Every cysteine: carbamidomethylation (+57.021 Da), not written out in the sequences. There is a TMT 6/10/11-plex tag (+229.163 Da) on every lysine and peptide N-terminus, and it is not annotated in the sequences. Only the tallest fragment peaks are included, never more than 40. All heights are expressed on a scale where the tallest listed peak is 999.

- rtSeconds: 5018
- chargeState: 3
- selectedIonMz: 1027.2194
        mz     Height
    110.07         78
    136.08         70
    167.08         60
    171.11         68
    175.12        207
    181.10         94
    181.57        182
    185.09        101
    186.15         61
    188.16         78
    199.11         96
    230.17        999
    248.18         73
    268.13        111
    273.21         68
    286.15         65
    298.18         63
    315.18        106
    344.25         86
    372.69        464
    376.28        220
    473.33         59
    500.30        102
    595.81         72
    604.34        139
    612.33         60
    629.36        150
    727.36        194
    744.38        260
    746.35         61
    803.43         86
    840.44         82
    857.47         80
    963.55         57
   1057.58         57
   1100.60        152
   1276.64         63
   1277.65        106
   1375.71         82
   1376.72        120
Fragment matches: y1 +R at 175.12; y6 at 604.34; b5++ at 500.30; y16-NH3++ at 840.44; a1 at 273.21; Imm-Y at 136.08; whole tag at 230.17
Putative IDs:
- AKEPDTGPEPPPPLSVYQNGTATVR: 0.60

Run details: This one is from Mus musculus. Protease used: trypsin. The spectra come from Orbitrap Eclipse, and fragmentation was by HCD.